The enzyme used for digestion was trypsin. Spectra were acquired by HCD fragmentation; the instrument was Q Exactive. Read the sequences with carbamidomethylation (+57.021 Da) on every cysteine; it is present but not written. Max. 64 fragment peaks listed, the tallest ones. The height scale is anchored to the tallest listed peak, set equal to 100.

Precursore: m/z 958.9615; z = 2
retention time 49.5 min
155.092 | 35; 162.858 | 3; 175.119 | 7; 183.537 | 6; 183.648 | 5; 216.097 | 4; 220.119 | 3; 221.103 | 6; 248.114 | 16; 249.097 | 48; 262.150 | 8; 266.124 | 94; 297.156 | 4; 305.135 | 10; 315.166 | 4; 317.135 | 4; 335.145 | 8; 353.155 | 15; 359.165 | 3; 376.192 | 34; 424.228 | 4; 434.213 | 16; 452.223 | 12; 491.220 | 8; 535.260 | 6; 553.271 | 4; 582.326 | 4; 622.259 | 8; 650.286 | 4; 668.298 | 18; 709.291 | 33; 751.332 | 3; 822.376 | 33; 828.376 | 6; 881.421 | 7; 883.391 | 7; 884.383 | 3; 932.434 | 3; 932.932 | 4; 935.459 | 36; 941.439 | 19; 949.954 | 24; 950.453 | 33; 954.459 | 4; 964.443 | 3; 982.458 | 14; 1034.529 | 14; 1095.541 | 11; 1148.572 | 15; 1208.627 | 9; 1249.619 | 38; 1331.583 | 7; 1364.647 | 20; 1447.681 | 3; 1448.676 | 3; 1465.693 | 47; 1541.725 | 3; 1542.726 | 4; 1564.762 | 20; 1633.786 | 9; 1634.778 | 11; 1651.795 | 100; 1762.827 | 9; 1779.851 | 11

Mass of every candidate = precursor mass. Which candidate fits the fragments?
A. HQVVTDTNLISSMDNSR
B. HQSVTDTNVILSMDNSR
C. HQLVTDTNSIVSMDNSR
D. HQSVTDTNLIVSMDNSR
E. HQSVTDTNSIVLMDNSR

HQSVTDTNVILSMDNSR (B). Matched b and y ions stand at 12 for A, 26 for B, 12 for C, 23 for D and 21 for E.

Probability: 99%
Peak annotations: 175.119 y1+; 216.097 int QS; 248.114 b2-H2O+; 249.097 b2-NH3+; 262.150 y2+; 266.124 b2+; 297.156 int QSV-H2O; 315.166 int QSV; 335.145 b3-H2O+; 353.155 b3+; 359.165 y3-NH3+; 376.192 y3+; 424.228 a4+; 434.213 b4-H2O+; 452.223 b4+; 491.220 y4+; 535.260 b5-H2O+; 553.271 b5+; 622.259 y5+; 650.286 b6-H2O+; 668.298 b6+; 709.291 y6+; 751.332 b7-H2O+; 822.376 y7+; 881.421 y16-H2O++; 883.391 b8+; 935.459 y8+; 949.954 parent-H2O++; 950.453 parent-NH3++; 954.459 a9+; 964.443 b9-H2O+; 982.458 b9+; 1034.529 y9+; 1095.541 b10+; 1148.572 y10+; 1208.627 b11+; 1249.619 y11+; 1364.647 y12+; 1447.681 y13-H2O+; 1448.676 y13-NH3+; 1465.693 y13+; 1541.725 b14+; 1542.726 b14+ isotope; 1564.762 y14+; 1633.786 y15-H2O+; 1634.778 y15-NH3+; 1651.795 y15+; 1762.827 y16-NH3+; 1779.851 y16+